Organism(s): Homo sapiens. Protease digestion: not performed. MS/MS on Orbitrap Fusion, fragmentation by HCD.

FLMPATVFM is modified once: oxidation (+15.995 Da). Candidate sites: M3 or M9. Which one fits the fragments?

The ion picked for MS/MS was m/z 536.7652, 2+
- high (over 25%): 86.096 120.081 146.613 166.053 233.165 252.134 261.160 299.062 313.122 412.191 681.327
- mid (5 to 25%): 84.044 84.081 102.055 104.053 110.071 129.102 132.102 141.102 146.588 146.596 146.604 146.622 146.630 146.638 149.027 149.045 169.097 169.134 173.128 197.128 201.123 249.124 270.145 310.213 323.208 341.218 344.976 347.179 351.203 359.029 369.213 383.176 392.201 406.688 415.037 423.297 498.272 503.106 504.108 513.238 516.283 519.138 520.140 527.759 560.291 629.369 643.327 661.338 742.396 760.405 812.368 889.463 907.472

The modification is assigned to M9: FLMPATVFM[Oxidation]. A modification at M9 accounts for y1 at 166.053, y2 at 313.122 and y6 at 681.327, whereas one at M3 does not.

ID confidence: 99%
Labelled peaks: 166.053 is y1 +M[Oxidation]; 313.122 is y2 +F; 412.191 is y3 +V; 513.238 is y4 +T; 681.327 is y6 +PA; 812.368 is y7 +M; 261.160 is b2 +FL; 392.201 is b3 +M; 560.291 is b5 +PA; 661.338 is b6 +T; 760.405 is b7 +V; 907.472 is b8 +F; 102.055 is y1-CH4SO; 249.124 is y2-CH4SO; 643.327 is b6-H2O; 742.396 is b7-H2O; 889.463 is b8-H2O; 233.165 is a2; 527.759 is p-H2O++; 141.102 is int. PA-CO; 169.097 is int. PA; 173.128 is int. TV-CO; 201.123 is int. TV; 252.134 is int. PAT-H2O; 270.145 is int. PAT; 369.213 is int. PATV; 516.283 is int. PATVF; 86.096 is immonium L/I; 104.053 is immonium M; 120.081 is immonium F